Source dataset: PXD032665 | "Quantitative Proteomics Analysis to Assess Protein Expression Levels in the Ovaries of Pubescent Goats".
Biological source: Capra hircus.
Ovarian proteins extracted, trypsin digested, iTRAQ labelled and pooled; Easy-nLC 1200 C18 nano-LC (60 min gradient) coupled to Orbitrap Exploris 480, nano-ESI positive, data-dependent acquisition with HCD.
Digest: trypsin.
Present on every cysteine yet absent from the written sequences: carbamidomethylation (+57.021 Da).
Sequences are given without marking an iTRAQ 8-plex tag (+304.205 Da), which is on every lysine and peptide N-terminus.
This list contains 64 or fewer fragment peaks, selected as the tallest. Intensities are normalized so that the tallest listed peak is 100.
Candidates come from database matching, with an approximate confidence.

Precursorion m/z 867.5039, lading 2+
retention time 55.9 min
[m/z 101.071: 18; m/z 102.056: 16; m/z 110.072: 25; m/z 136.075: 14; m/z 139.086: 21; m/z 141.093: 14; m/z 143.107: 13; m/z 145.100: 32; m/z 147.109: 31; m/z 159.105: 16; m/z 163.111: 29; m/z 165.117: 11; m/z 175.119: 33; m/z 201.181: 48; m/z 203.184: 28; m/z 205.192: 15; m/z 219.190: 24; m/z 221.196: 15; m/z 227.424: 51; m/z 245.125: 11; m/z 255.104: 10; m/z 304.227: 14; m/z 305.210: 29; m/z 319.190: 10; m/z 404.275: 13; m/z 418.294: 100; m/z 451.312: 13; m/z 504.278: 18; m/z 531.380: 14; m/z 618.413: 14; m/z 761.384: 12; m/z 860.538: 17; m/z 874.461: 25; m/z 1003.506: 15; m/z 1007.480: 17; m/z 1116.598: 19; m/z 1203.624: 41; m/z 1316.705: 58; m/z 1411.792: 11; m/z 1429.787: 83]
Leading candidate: LLSLELQEELSR
Est. probability: 99%
Molecular formula: C69[13C]7H132N19[15N]O25 | Precursor mass error: +3.2 ppm | Bonds covered: 8 of 11 | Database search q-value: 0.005 | From protein: Canopy FGF signaling regulator 4 (CNPY4, A0A452G4V9) | Residues: 49-60 | Taxon: Capra hircus | Stretches of unproven order: Q7-E8, E9-S11
Marked peaks: {"y1": 175.119, "y4": 504.278, "y6": 761.384, "y7": 874.461, "y8": 1003.506, "y9": 1116.598, "y10": 1203.624, "y11": 1316.705, "b1": 418.294, "b2": 531.380, "b3": 618.413, "b5": 860.538, "y2-NH3": 245.125, "immonium Q": 101.071, "immonium E": 102.056}